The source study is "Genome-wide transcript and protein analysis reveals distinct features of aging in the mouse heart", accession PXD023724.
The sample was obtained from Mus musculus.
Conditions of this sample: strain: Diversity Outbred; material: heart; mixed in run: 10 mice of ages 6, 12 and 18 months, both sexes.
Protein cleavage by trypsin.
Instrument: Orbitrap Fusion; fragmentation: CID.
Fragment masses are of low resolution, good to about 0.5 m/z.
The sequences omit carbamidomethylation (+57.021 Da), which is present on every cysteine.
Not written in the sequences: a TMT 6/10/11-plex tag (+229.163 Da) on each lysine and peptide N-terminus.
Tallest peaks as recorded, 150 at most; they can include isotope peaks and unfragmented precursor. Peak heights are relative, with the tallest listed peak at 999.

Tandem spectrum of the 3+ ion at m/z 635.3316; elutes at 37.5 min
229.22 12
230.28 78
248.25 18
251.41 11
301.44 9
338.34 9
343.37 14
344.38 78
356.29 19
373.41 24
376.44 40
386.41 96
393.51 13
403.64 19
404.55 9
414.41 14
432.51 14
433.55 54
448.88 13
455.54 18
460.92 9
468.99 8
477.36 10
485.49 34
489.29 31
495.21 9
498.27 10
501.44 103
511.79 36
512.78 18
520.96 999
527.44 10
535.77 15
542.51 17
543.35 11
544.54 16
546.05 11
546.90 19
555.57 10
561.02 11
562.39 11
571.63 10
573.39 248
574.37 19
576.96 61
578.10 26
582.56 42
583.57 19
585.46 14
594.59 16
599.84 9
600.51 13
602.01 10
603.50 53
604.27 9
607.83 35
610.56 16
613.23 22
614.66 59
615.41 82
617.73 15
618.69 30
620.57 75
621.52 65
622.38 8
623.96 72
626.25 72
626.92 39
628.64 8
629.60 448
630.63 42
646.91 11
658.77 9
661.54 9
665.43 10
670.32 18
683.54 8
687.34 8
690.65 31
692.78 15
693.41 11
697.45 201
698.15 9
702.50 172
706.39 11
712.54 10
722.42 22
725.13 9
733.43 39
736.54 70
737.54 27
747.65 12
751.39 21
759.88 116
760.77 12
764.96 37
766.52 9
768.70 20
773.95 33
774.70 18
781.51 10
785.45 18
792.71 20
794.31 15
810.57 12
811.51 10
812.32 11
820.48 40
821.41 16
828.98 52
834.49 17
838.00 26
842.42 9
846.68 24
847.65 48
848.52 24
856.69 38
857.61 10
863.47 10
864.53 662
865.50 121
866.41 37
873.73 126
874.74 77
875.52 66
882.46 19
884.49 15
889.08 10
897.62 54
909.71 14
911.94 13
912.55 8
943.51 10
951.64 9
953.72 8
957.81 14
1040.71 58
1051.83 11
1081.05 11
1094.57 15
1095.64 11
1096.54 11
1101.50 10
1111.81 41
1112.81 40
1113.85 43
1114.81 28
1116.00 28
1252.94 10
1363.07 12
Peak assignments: [(376.44, "y1 +K"), (433.55, "y2 +G"), (1040.71, "y7"), (520.96, "y7^2+"), (702.50, "y10^2+ +FTD"), (759.88, "y11^2+ +D"), (386.41, "b1 +R"), (501.44, "b2 +D"), (864.53, "b5 +FTD"), (736.54, "b10^2+"), (764.96, "b11^2+ +G"), (865.50, "b5 iso1")]
Plausible peptides:
* RDFTDSQLQEGK + a sodium ion in place of a proton (+21.982 Da) (site open) | 65%
Precursor neutral mass: 1902.973 Da